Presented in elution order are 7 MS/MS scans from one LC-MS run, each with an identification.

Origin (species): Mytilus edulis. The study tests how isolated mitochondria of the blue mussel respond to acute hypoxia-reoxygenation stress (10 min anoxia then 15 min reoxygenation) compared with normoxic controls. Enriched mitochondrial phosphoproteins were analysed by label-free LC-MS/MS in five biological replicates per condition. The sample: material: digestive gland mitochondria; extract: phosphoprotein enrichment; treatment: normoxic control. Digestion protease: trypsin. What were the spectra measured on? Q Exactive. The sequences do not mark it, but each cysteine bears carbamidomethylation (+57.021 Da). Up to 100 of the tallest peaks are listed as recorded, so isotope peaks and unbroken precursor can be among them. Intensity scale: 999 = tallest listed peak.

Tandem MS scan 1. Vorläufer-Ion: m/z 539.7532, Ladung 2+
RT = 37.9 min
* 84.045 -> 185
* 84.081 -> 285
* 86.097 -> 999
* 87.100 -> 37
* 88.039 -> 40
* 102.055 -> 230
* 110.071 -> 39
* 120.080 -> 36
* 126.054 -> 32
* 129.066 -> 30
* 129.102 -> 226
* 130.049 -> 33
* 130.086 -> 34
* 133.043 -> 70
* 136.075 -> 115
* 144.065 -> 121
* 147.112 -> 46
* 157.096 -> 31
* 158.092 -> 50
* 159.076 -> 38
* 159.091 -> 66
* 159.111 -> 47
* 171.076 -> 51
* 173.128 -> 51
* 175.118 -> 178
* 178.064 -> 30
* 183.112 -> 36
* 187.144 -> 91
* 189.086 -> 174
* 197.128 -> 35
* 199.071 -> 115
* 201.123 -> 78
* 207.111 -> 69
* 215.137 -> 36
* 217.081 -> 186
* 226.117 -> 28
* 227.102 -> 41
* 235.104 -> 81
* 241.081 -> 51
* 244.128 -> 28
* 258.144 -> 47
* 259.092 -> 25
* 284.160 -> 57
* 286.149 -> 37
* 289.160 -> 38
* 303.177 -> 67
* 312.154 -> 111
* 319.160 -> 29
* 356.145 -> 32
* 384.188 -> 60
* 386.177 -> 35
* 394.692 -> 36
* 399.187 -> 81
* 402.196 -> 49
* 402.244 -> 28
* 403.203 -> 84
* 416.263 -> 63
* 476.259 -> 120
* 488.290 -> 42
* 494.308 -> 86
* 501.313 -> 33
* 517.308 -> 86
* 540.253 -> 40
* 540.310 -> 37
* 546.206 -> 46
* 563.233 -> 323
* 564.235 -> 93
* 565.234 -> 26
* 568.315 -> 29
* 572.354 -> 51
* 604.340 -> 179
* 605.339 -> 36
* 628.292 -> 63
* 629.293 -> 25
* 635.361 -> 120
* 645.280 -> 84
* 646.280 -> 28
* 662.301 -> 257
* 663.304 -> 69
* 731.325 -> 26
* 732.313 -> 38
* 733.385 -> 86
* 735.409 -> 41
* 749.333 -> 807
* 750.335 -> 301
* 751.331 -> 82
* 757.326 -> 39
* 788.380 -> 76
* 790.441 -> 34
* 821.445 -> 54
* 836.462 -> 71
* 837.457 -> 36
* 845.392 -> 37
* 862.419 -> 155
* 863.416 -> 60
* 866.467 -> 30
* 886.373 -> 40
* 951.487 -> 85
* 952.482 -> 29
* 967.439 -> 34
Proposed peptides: {"DTISVCNGGR": "very high"}
Assignments: 86.097 = imm. L/I; 749.333 = y7; 563.233 = y5; 750.335 = y7 13C; 662.301 = y6; 217.081 = b2; 175.118 = y1; 189.086 = a2; 862.419 = y8; 199.071 = b2-H2O; 312.154 = b3-H2O; 564.235 = y5 13C; 187.144 = int(TI-CO); 403.203 = y4; 645.280 = y6-NH3; 399.187 = b4-H2O; 201.123 = int(IS); 133.043 = imm. C(cam); 663.304 = y6 13C; 863.416 = y8 13C; 173.128 = int(IS-CO); 158.092 = y1-NH3; 546.206 = y5-NH3; 886.373 = b9-H2O; 88.039 = a1; 732.313 = y7-NH3; 289.160 = y3; 845.392 = y8-NH3; 87.100 = imm. L/I 13C; 183.112 = int(IS-H2O); 215.137 = int(TI); 197.128 = int(TI-H2O); 386.177 = y4-NH3; 646.280 = y6-NH3 13C; 731.325 = y7-H2O; 565.234 = y5 13C2

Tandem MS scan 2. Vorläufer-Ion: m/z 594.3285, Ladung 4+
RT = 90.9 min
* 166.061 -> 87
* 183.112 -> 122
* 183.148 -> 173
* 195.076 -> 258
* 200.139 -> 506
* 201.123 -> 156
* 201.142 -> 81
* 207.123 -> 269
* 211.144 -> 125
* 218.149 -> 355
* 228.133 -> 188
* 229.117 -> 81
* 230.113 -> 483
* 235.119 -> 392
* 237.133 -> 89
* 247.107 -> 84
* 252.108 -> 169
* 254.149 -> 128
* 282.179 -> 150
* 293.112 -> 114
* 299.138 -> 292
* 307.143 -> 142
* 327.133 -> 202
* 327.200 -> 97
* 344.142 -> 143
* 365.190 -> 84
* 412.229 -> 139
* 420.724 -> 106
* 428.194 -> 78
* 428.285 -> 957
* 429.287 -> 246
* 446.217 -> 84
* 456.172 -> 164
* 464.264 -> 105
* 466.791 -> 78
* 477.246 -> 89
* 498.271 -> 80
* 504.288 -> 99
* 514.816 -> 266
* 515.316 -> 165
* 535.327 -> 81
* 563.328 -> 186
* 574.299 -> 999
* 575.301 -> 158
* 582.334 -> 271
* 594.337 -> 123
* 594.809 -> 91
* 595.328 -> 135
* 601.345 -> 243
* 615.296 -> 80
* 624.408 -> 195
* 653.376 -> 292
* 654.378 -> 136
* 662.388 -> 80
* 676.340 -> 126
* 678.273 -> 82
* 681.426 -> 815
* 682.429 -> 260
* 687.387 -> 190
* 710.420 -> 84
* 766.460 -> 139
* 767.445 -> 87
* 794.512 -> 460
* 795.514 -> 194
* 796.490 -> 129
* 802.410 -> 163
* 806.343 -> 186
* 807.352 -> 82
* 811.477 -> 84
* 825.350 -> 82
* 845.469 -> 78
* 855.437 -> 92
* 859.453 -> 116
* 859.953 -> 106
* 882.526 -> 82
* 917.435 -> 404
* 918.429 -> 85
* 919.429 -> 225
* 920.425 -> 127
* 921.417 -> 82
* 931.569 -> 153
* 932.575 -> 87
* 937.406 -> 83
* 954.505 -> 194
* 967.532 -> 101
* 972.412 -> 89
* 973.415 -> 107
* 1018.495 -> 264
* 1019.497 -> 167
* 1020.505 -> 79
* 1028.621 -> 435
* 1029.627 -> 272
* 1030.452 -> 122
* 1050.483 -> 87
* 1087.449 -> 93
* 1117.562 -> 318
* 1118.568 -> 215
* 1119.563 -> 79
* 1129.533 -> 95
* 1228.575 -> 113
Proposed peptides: {"TQYYEVHNIVVPHIGPVPIAK": "very high"}
Assignments: 428.285 = y4; 681.426 = y7; 200.139 = y2-H2O; 230.113 = b2; 794.512 = y8; 1028.621 = y10; 218.149 = y2; 1029.627 = y10 13C; 514.816 = y10(2+); 682.429 = y7 13C; 429.287 = y4 13C; 601.345 = int(PHIGPV); 624.408 = y6; 795.514 = y8 13C; 515.316 = y10(2+) 13C; 456.172 = int(YYE); 201.123 = y2-NH3; 931.569 = y9; 282.179 = int(PIA); 254.149 = int(GPV); 464.264 = int(VHNI); 327.200 = int(NIV); 932.575 = y9 13C; 365.190 = int(HNI); 921.417 = b7; 201.142 = y2-H2O 13C; 615.296 = b10-H2O(2+)
Further peaks fit a co-eluting peptide: GTLDDIPGLCK, 2+, precursor 594.80. Ions: 307.143 = y2; 477.246 = y4; 574.299 = y5; 687.387 = y6; 802.410 = y7; 917.435 = y8

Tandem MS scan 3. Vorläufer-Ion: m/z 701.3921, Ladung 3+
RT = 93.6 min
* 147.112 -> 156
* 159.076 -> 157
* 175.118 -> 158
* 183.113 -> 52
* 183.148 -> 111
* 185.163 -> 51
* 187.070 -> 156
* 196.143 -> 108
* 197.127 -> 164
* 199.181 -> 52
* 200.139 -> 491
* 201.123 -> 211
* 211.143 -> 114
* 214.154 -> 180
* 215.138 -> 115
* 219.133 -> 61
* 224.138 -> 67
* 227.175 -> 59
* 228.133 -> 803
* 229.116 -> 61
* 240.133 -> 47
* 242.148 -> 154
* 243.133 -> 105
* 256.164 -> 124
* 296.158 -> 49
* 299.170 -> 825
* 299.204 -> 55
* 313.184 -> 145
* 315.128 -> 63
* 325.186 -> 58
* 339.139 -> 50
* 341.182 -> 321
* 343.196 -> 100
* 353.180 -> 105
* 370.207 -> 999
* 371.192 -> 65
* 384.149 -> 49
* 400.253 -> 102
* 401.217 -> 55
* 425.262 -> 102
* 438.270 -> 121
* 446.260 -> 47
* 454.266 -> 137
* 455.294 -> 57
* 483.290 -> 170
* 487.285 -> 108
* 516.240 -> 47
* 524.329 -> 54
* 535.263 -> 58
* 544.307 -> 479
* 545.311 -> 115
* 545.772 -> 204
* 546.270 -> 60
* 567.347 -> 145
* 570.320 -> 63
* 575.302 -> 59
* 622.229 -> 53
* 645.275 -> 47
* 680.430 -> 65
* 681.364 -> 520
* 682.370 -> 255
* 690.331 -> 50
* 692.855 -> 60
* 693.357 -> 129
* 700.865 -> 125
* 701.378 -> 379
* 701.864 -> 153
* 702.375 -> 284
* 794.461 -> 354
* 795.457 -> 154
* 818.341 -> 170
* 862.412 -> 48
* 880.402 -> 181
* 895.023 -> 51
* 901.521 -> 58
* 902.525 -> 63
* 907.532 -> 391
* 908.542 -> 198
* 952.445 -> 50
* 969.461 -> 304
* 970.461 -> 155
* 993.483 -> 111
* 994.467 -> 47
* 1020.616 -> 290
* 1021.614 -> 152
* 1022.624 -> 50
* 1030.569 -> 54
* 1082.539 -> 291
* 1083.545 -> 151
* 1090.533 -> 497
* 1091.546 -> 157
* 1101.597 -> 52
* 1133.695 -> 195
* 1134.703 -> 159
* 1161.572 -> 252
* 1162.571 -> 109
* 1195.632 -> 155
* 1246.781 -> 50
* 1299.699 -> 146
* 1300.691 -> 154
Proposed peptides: {"DAQSNPDKLLILIHGSGPVK": "very high"}
Assignments: 681.364 = y7; 544.307 = y6; 907.532 = y9; 341.182 = y7(2+); 969.461 = b9; 1082.539 = b10; 1020.616 = y10; 682.370 = y7 13C; 908.542 = y9 13C; 1133.695 = y11; 1134.703 = y11 13C; 159.076 = a2; 187.070 = b2; 147.112 = y1; 1195.632 = b11; 970.461 = b9 13C; 1021.614 = y10 13C; 1083.545 = b10 13C; 567.347 = y11(2+); 454.266 = y9(2+); 545.311 = y6 13C; 487.285 = y5; 400.253 = y4; 680.430 = int(PDKLLI); 315.128 = b3; 952.445 = b9-NH3; 339.139 = int(HGSG); 1246.781 = y12; 1022.624 = y10 13C2; 384.149 = b4-H2O

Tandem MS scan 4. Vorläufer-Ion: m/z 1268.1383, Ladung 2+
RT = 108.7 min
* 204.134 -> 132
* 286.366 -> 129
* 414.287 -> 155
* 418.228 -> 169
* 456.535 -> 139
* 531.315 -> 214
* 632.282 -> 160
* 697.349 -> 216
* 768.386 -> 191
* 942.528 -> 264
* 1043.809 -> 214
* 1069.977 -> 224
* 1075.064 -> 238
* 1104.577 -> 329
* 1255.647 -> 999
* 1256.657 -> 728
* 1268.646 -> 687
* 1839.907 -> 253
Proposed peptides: {"GSQDPVLAVEFHPSEPNSIIDVGK": "high"}
Assignments: 1255.647 = y12; 1256.657 = y12 13C; 942.528 = y9; 697.349 = b7; 531.315 = y5; 768.386 = b8; 418.228 = y4; 204.134 = y2

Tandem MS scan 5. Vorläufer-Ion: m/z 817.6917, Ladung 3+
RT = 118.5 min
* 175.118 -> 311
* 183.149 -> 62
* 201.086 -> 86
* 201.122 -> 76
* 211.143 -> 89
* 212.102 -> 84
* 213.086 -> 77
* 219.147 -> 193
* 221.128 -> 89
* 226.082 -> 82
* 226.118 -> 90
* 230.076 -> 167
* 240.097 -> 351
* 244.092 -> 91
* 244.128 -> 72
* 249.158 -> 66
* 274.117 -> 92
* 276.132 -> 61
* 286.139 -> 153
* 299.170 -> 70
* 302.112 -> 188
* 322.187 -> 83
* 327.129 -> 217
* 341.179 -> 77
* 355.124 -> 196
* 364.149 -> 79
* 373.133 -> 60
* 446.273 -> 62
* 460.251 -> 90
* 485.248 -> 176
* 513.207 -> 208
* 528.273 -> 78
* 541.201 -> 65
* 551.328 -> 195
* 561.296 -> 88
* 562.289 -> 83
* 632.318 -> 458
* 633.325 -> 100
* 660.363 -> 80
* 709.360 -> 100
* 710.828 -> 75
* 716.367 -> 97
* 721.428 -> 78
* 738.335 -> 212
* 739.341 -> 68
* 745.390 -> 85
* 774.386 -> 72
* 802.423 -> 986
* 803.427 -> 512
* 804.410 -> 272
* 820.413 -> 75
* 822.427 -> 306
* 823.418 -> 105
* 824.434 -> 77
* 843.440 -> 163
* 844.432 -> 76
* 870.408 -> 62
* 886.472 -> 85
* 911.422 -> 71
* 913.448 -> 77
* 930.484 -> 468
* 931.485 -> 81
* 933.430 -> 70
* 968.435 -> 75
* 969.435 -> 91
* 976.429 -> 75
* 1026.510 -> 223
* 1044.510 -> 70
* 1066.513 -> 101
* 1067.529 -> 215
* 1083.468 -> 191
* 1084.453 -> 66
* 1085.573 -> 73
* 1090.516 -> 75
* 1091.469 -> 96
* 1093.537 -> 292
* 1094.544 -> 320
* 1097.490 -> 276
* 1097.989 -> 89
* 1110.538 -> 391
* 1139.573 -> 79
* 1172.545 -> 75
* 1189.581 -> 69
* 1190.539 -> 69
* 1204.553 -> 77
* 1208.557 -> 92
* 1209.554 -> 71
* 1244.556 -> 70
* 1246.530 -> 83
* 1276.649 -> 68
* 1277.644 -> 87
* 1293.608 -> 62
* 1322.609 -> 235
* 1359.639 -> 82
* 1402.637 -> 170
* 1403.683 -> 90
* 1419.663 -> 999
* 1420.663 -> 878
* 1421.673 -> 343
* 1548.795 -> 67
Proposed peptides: {"EQDWNDDKPDDYQGIFYFR": "very high"}
Assignments: 802.423 = y6; 803.427 = y6 13C; 930.484 = y7; 632.318 = y4; 240.097 = b2-H2O; 1094.544 = y8 13C; 175.118 = y1; 1093.537 = y8; 1097.490 = y17(2+); 355.124 = b3-H2O; 485.248 = y3; 1402.637 = y11-H2O; 633.325 = y4 13C; 1208.557 = y9; 1097.989 = y17(2+) 13C; 745.390 = y5; 322.187 = y2; 931.485 = y7 13C; 341.179 = int(DKP); 913.448 = y7-NH3; 710.828 = y11(2+); 1209.554 = y9 13C; 299.170 = int(QGI); 541.201 = b4-H2O; 373.133 = b3

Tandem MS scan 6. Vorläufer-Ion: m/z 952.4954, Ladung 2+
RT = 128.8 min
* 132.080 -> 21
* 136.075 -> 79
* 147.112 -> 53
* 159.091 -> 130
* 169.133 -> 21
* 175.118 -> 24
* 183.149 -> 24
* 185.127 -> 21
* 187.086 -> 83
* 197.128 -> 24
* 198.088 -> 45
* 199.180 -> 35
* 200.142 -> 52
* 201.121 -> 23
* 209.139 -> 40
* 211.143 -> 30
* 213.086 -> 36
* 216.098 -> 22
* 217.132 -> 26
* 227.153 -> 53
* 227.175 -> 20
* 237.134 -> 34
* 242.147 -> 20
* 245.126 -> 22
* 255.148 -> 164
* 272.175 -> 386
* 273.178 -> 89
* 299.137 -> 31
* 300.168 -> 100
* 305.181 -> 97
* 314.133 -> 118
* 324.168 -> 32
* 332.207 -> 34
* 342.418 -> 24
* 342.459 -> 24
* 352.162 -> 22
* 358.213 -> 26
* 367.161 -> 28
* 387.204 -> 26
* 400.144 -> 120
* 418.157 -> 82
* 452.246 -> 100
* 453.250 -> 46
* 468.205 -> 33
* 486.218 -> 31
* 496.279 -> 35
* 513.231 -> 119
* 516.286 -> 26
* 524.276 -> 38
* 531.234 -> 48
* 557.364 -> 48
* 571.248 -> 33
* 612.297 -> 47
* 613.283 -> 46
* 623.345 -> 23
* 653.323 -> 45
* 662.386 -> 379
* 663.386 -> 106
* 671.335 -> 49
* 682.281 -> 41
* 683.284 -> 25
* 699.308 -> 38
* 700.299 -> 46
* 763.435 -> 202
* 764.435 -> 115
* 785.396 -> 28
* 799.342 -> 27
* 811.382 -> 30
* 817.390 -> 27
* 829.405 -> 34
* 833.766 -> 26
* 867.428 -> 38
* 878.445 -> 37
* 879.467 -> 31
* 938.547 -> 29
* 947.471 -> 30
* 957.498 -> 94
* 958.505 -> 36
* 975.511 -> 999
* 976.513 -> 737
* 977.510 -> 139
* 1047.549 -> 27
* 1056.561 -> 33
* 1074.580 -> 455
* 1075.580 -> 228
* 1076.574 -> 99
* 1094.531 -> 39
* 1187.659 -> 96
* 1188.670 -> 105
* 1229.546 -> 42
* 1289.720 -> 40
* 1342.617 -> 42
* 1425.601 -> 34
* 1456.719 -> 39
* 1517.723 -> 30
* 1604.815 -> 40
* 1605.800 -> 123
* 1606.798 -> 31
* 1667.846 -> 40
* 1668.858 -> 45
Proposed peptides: {"WISDNTIVPDTPLFSAK": "very high"}
Assignments: 975.511 = y9; 976.513 = y9 13C; 1074.580 = y10; 272.175 = a2; 662.386 = y6; 1075.580 = y10 13C; 763.435 = y7; 977.510 = y9 13C2; 159.091 = imm. W; 314.133 = int(PDT); 764.435 = y7 13C; 663.386 = y6 13C; 1188.670 = y11 13C; 300.168 = b2; 452.246 = y4; 305.181 = y3; 1187.659 = y11; 957.498 = y9-H2O; 273.178 = a2 13C; 418.157 = int(SDNT); 147.112 = y1; 671.335 = int(PDTPLF); 453.250 = y4 13C; 700.299 = b6-NH3; 198.088 = int(NT-H2O); 1604.815 = y15; 699.308 = b6-H2O; 878.445 = y8; 958.505 = y9-H2O 13C; 213.086 = int(PD); 1056.561 = y10-H2O; 211.143 = int(PL); 387.204 = b3; 358.213 = int(PLF); 183.149 = int(PL-CO); 197.128 = int(VP); 201.121 = y2-NH3; 216.098 = int(NT); 169.133 = int(VP-CO)

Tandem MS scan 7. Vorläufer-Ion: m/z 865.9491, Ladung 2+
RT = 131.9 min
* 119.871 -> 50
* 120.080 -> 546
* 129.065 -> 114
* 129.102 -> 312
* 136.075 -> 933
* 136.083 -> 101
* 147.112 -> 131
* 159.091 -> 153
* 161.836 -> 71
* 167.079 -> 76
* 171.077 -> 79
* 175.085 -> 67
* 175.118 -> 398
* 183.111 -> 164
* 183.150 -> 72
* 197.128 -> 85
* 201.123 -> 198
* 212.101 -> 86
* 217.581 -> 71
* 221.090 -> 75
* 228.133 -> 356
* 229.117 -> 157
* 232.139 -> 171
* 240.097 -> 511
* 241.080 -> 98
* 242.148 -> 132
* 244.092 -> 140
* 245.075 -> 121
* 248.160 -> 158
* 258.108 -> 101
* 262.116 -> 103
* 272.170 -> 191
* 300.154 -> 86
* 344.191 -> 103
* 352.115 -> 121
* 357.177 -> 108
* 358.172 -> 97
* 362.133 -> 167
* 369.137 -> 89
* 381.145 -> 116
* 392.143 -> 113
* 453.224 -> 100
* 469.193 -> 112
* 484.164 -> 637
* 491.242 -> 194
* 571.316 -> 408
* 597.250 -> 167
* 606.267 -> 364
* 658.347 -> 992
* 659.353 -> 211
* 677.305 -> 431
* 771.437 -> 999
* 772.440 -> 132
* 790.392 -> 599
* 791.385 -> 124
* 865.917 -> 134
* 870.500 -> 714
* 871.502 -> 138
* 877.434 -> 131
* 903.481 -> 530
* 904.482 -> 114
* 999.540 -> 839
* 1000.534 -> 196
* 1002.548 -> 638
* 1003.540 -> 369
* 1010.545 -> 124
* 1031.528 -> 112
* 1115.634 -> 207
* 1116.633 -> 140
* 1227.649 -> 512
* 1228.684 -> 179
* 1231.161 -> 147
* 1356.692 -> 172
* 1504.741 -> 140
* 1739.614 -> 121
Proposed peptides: {"INFEDLEVISPIEGR": "very high"}
Assignments: 771.437 = y7; 658.347 = y6; 999.540 = y9; 870.500 = y8; 120.080 = imm. F; 1227.649 = y11; 571.316 = y5; 175.118 = y1; 228.133 = b2; 659.353 = y6 13C; 1356.692 = y12; 232.139 = y2; 871.502 = y8 13C; 772.440 = y7 13C; 392.143 = int(FED); 358.172 = b3-NH3; 300.154 = int(IEG)
Further peaks fit a co-eluting peptide: EQEDLLVLLADQDTK, 2+, precursor 865.45. Ions: 147.112 = y1; 248.160 = y2; 258.108 = b2; 491.242 = y4; 606.267 = y5; 677.305 = y6; 790.392 = y7